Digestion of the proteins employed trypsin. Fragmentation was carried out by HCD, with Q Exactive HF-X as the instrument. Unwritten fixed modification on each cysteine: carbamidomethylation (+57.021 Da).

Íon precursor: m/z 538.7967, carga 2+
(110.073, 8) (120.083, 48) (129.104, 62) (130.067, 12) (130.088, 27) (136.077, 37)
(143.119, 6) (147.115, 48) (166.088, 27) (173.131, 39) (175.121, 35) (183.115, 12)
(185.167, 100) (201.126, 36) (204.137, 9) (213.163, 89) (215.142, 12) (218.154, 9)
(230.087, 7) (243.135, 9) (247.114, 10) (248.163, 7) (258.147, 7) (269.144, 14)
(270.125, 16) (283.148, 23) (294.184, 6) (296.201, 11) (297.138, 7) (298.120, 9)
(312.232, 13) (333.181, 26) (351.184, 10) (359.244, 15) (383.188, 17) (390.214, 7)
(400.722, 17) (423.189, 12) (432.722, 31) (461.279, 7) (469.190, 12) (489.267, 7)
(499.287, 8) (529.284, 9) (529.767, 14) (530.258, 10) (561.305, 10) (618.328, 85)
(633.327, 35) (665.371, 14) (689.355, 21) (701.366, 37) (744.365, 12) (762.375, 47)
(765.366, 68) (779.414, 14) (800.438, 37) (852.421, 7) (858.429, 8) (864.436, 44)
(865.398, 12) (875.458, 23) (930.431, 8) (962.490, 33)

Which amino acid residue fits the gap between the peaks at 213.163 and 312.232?
The match is valine (V): gap 99.069, residue mass 99.068.

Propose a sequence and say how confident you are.
#1 VLVM(ox)GSDIAR [0.90]

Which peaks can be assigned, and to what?
185.167 (a2) | 213.163 (b2) | 618.328 (y6) | 765.366 (y7) | 864.436 (y8) | 701.366 (y7-CH4SO) | 800.438 (y8-CH4SO) | 175.121 (y1) | 432.722 (y8²⁺) | 400.722 (y8-CH4SO²⁺) | 383.188 (y7²⁺) | 359.244 (y3) | 312.232 (b3) | 561.305 (y5) | 351.184 (y7-CH4SO²⁺) | 489.267 (y9²⁺)

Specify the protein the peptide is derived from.
Hydroxymethylglutaryl-CoA synthase (CKN69_05820, A0A2R8A2H4, Carnobacterium divergens), residues 133 to 142 (not unique: other genes encoding it, 1).

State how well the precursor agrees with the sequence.
From the calculated m/z, 538.7921, an error of +8.6 ppm follows.